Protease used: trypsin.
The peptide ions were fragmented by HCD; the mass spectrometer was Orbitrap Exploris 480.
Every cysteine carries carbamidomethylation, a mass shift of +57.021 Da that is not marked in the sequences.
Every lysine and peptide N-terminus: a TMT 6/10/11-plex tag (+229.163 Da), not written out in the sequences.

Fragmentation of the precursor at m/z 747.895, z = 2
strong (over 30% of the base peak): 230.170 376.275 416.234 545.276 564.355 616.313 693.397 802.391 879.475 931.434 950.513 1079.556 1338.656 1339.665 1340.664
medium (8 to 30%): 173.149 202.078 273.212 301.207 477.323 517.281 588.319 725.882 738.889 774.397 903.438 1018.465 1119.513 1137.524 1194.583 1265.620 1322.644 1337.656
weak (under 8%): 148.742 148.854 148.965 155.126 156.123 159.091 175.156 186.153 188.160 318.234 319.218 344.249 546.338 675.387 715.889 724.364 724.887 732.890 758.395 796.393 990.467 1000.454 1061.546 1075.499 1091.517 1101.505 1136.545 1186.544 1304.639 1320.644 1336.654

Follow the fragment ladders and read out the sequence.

Precursor m/z = 747.895, charge = 2+, neutral mass = 1493.775 Da.

Start at 19.018 (water plus a proton) and follow the y series from the C-terminus:
y1 376.275: +357.257 = K(+229.16)
y2 477.323: +101.048 = T
y3 564.355: +87.032 = S
y4 693.397: +129.042 = E
y5 879.475: +186.078 = W
y6 950.513: +71.038 = A
y7 1079.556: +129.043 = E
y8 1194.583: +115.027 = D
Subtracting the last y ion from MH+: 300.20 = A with the terminal +229.16

b-ion ladder, read starting at the N-terminus, from a single proton (1.007):
b1 301.207: +300.200 = A with the terminal +229.16
b2 416.234: +115.027 = D
b3 545.276: +129.042 = E
b4 616.313: +71.037 = A
b5 802.391: +186.078 = W
b6 931.434: +129.043 = E
b7 1018.465: +87.031 = S
b8 1119.513: +101.048 = T
Gap between the last b ion and the whole peptide (MH+, less water): 357.26 = K(+229.16)

Match: ADEAWESTK, calculated mass 1493.777 Da.

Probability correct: 0.99
Matched peaks: 376.275 = y1; 477.323 = y2; 564.355 = y3; 693.397 = y4; 879.475 = y5; 950.513 = y6; 1079.556 = y7; 1194.583 = y8; 301.207 = b1; 416.234 = b2; 545.276 = b3; 616.313 = b4; 802.391 = b5; 931.434 = b6; 1018.465 = b7; 1119.513 = b8; 675.387 = y4-H2O; 1061.546 = y7-H2O; 1000.454 = b7-H2O; 1101.505 = b8-H2O; 273.212 = a1; 517.281 = a3; 588.319 = a4; 774.397 = a5; 903.438 = a6; 990.467 = a7; 1091.517 = a8; 738.889 = p-H2O 2+; 159.091 = W immonium; 230.170 = intact tag